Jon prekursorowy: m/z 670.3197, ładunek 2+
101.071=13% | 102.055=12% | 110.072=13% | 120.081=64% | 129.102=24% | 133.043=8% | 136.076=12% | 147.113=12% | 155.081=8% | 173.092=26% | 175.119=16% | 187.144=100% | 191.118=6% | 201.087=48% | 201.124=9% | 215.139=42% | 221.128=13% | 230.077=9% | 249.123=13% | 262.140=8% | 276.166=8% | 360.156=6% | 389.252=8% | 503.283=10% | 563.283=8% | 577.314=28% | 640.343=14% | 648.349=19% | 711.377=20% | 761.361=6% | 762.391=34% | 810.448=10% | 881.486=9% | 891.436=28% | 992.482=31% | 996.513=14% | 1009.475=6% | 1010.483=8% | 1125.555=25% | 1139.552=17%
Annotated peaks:
102.055 immonium E
120.081 immonium F
173.092 a2
175.119 y1
201.087 b2
221.128 int. FT-CO
249.123 int. FT
276.166 y2
389.252 y3
577.314 y5
648.349 y6
762.391 y7
891.436 y8
992.482 y9
1139.552 y10
Leading candidate: AEFTENAGMLTR, probability 99%
PTMs: none | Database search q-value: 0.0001 | Source protein: SALP-1 (GL50803_004410, E2RUA1) | Residues: 224-235 | Taxon: Giardia intestinalis
Apparently also in the isolation window: TLEDAVAHLQDK, charge 2, m/z 670.35; its peaks: y1 147.113, b2 215.139, y2 262.140, y4 503.283, y5 640.343, y6 711.377, y7 810.448, y8 881.486, y9 996.513, y10 1125.555

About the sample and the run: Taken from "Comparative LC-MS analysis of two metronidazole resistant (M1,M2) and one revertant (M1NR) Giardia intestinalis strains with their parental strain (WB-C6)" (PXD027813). The material is from Giardia lamblia ATCC 50803. Proteomic comparison of two UV-mutagenesis-derived, in vitro selected metronidazole-resistant Giardia intestinalis lines (M1, M2) and a spontaneous sensitive revertant (M1NR) with their parental line WB-C6, to find changes underlying metronidazole resistance. Four replicates per line were grown without metronidazole; M1 was also grown with 20 µM metronidazole. The sample: material: trophozoite cells; medium: TYI-S-33; strain: WB-C6; genotype: parental, metronidazole sensitive. Cleaved with trypsin. Note that the data were acquired on Q Exactive Plus with HCD fragmentation.